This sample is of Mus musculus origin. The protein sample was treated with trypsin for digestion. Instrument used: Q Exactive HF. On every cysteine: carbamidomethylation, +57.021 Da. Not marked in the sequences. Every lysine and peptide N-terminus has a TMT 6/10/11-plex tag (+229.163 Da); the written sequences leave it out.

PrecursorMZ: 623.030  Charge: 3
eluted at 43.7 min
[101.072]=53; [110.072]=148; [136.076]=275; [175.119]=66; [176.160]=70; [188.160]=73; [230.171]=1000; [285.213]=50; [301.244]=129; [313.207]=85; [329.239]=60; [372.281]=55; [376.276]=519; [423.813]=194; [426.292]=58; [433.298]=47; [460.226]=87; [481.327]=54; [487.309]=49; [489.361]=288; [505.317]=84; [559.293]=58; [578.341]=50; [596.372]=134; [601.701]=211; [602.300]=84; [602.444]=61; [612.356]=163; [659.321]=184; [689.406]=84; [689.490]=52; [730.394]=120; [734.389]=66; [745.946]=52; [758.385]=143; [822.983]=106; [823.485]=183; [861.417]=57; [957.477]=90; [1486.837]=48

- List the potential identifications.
  1) M(ox)LADTEDKLK - 90%

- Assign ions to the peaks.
  376.276  y1
489.361  y2
423.813  y3^2+
481.327  y4^2+
596.372  y6^2+
689.406  y8^2+
745.946  y9^2+
426.292  b2-CH4SO
612.356  b4-CH4SO
957.477  b7-CH4SO
601.701  prec-CH4SO^3+
230.171  intact tag
Likely also present: AEGDGVYTLNDEK, charge 3, m/z 623.66; its peaks: y2 505.317, b4 602.300, b5 659.321, y4 734.389, b6 758.385